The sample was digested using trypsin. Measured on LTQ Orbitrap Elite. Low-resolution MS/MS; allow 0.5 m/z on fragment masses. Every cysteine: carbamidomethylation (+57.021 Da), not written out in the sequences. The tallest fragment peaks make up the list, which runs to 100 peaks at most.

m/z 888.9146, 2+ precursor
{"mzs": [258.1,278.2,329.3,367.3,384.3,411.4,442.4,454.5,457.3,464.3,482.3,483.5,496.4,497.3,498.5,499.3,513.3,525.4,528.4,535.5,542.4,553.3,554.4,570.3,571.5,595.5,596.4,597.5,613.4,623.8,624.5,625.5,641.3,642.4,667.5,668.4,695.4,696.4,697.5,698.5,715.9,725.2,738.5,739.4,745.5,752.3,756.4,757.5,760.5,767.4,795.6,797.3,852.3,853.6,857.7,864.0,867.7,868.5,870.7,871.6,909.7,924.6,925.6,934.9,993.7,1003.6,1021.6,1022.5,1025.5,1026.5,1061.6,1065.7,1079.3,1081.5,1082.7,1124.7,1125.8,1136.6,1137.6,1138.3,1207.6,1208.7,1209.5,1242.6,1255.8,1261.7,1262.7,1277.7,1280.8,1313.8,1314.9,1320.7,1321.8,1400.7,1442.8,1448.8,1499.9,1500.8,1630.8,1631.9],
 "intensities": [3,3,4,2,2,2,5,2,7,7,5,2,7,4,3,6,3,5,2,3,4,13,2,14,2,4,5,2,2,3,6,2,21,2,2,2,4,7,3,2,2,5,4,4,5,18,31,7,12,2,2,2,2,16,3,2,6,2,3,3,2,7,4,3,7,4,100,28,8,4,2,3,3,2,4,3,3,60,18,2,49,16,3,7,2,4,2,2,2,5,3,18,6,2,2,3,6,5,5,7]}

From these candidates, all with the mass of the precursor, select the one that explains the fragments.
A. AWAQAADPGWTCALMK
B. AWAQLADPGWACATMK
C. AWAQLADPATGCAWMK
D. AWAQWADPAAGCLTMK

AWAQLADPATGCAWMK, choice C.

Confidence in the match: 99%
Matched peaks: 278.2: y_2 | 464.3: y_3 | 535.5: y_4 | 695.4: y_5 | 752.3: y_6 | 1021.6: y_9 | 1136.6: y_10 | 1207.6: y_11 | 1320.7: y_12 | 1448.8: y_13 | 760.5: y_14^2 | 258.1: b_2 | 329.3: b_3 | 457.3: b_4 | 570.3: b_5 | 641.3: b_6 | 756.4: b_7 | 1025.5: b_10 | 1082.7: b_11 | 1242.6: b_12 | 1313.8: b_13 | 1630.8: b_15 | 1003.6: y_9-H2O | 553.3: b_5-NH3 | 624.5: b_6-NH3 | 738.5: b_7-H2O | 1065.7: b_11-NH3 | 542.4: a_5 | 554.4: b_5-NH3 isotope | 571.5: b_5 isotope | 625.5: b_6-NH3 isotope | 642.4: b_6 isotope | 757.5: b_7 isotope | 1022.5: y_9 isotope | 1026.5: b_10 isotope | 1137.6: y_10 isotope | 1208.7: y_11 isotope | 1314.9: b_13 isotope | 1321.8: y_12 isotope